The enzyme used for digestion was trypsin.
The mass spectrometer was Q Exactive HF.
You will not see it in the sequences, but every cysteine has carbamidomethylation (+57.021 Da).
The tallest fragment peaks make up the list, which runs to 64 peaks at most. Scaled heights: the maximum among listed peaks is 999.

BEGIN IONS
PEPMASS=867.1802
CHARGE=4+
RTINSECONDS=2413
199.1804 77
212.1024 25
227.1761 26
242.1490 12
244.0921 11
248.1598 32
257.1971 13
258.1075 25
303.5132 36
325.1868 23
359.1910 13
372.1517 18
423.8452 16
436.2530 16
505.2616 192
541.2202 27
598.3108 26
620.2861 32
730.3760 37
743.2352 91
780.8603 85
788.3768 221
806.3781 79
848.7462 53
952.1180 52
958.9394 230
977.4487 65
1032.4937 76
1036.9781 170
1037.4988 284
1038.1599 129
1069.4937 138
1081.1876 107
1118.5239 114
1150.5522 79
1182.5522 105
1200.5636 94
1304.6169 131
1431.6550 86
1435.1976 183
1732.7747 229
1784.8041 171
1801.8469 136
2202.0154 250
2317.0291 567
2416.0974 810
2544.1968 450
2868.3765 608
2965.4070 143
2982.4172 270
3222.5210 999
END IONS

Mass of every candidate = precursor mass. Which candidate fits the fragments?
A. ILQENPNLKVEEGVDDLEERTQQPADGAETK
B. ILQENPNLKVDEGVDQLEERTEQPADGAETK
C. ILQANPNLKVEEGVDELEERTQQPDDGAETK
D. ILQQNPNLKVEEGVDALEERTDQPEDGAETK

It's B: ILQENPNLKVDEGVDQLEERTEQPADGAETK.

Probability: 99%
Marked peaks:
248.1598: y2
505.2616: y5
620.2861: y6
788.3768: y8
1431.6550: y13
780.8603: y14(2+)
1801.8469: y16
958.9394: y17(2+)
1036.9781: y19(2+)
2202.0154: y20
2317.0291: y21
2416.0974: y22
2544.1968: y23
848.7462: y23(3+)
2868.3765: y26
2982.4172: y27
227.1761: b2
598.3108: b5
359.1910: y3-H2O
1784.8041: y16-NH3
2965.4070: y27-NH3
3222.5210: y29-NH3
199.1804: a2
212.1024: int NP
242.1490: int LQ
244.0921: int EN
258.1075: int QE
325.1868: int PNL
372.1517: int QEN
541.2202: int PADGAE